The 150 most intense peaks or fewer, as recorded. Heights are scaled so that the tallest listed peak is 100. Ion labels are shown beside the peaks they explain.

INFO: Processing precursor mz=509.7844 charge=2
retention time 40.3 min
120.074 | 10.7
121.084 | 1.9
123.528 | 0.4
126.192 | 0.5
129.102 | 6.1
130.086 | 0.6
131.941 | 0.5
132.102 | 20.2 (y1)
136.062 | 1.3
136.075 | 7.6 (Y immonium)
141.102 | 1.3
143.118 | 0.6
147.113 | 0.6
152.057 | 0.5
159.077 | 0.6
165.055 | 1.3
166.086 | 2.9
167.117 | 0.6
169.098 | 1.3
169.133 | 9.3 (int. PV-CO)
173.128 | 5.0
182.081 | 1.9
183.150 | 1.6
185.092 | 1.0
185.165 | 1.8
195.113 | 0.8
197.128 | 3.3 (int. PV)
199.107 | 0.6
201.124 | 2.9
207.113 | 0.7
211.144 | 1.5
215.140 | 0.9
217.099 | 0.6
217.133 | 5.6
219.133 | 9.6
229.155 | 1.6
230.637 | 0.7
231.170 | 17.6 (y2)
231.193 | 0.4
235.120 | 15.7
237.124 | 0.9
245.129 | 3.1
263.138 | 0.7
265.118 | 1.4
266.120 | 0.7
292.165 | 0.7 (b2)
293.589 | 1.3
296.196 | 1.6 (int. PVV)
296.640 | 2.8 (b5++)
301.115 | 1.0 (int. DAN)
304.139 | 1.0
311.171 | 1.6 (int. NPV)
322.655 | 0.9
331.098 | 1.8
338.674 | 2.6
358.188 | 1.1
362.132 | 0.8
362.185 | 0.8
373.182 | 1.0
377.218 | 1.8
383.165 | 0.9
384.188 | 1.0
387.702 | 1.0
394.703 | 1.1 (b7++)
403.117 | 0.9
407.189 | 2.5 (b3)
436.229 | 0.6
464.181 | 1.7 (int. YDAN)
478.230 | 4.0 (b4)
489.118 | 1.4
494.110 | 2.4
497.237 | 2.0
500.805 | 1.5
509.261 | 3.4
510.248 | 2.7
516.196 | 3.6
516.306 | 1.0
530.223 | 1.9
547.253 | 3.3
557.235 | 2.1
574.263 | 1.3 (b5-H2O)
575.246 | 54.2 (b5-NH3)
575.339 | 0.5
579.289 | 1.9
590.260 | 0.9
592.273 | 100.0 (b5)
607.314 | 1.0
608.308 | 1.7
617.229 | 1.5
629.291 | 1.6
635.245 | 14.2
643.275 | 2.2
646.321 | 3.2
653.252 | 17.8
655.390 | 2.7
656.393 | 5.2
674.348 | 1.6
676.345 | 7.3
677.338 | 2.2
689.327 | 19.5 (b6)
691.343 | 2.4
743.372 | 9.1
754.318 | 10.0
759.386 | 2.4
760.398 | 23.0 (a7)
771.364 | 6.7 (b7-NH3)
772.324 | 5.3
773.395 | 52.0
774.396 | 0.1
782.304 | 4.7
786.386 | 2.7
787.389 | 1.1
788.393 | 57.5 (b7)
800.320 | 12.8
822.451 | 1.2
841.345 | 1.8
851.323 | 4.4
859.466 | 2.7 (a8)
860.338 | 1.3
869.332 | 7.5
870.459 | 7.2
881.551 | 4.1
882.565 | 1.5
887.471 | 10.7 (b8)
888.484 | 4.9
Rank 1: KYDANPVVI
Estimated confidence: 99%
Molecular formula: C47H75N11O14
Monoisotopic mass: 1017.5495 Da
Error: +4.7 ppm
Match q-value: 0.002
Taxon: Homo sapiens
Neutral mass: 1017.554 Da

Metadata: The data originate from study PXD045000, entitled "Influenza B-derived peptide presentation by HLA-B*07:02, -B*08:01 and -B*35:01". The sample material stems from Homo sapiens. The sample: strain: C1R.B*35:01; material: B-lymphoblastoid cells; genotype: transfected with HLA-B*35:01; treatment: uninfected; extract: HLA class I peptides immunopurified with W6/32 antibody; fraction: pool 7. The peptides were not produced by a protease digestion step. Measured on Q Exactive.